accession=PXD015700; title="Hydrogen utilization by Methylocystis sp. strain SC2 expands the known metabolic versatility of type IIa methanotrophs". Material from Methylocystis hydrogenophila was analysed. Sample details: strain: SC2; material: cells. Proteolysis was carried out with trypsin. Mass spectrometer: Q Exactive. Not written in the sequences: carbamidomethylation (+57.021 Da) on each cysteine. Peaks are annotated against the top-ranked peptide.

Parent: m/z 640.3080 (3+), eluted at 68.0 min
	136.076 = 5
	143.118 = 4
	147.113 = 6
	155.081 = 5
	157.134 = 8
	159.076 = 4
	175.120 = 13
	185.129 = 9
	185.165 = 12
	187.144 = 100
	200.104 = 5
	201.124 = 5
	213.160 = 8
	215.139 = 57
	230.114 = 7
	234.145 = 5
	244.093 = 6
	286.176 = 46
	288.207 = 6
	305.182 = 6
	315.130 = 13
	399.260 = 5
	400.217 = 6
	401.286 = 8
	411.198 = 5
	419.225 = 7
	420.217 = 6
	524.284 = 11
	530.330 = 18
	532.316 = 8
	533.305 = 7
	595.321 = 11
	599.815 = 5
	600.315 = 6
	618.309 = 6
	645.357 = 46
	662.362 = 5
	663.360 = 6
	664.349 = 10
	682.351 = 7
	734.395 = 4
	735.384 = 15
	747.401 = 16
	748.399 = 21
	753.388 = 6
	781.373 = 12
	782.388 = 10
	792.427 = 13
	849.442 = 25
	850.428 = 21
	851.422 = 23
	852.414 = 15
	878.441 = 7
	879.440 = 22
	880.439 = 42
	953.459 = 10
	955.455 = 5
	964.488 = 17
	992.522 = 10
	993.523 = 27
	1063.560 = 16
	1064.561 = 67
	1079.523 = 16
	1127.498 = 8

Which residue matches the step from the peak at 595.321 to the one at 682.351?
The gap equals 87.030 and corresponds to serine (S), which has a residue mass of 87.032.

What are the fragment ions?
175.120 y1 +R, 288.207 y2 +I, 401.286 y3 +L, 530.330 y4 +E, 645.357 y5 +D, 792.427 y6 +F, 849.442 y7 +G, 964.488 y8 +D, 411.198 b4, 524.284 b5 +L, 595.321 b6 +A, 682.351 b7 +S, 753.388 b8 +A, 955.455 b10 +SD, 1127.498 b12 +DG, 664.349 b7-H2O, 735.384 b8-H2O, 230.114 ASA internal

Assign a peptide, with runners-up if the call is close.
TTAHLASASDDGFDELIR
Estimated confidence: 99%

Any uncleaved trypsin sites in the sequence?
Zero missed sites.

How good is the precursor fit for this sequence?
Error in ppm: -2.4 (calculated m/z 640.3096).

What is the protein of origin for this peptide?
FAD-dependent oxidoreductase (F7D13_12695, A0ABX6ELN0, Methylocystis rosea), residues 71 to 88.

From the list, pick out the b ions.
b4, b5, b6, b7, b8, b10 and b12.